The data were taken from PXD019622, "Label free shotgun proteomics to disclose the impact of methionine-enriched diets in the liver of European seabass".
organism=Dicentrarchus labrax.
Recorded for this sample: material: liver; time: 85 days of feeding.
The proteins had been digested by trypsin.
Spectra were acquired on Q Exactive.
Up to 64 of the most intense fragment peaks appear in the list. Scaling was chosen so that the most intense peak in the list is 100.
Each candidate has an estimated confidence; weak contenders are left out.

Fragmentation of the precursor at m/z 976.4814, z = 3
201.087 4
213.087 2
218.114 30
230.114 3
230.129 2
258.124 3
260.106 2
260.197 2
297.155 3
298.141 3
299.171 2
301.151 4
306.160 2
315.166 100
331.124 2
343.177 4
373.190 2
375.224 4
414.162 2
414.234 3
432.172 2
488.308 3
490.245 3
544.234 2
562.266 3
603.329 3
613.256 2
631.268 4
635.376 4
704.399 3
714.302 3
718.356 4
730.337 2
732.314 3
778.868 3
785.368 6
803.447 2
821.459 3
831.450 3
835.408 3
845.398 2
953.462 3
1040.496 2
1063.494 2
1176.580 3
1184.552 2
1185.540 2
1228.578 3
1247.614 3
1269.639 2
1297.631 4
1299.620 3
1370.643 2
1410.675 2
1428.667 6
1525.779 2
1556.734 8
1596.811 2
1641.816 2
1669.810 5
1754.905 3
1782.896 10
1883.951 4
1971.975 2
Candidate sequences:
- WAAGENRPASGSLMQLLTSGGETQAVPAQ | 0.99
Mods: none
Molecular formula: C124H199N37O43S
Monoisotopic mass: 2926.4243 Da
Precursor mass error: -0.7 ppm
Share of listed intensity explained: 71%
Protein: Dihydropteridine reductase (A0A8C4FEM5)
Protein positions: 209-237
Organism: Dicentrarchus labrax
Interpreted peaks:
y2-NH3	201.09
y2	218.11
TQ internal	230.11
a2	230.13
b2	258.12
MQ internal	260.11
y3-H2O	297.16
y3-NH3	298.14
QAV internal	299.17
TQA internal	301.15
y3	315.17
SGGE internal	331.12
LMQ internal	373.19
y4	414.23
b15²⁺	778.87
b7	785.37
b16²⁺	835.41
b9	953.46
b10	1040.50
b12	1184.55
a13	1269.64
b13	1297.63
b14	1428.67
b15	1556.73
a16	1641.82
b16	1669.81
a17	1754.91
b17	1782.90
b18	1883.95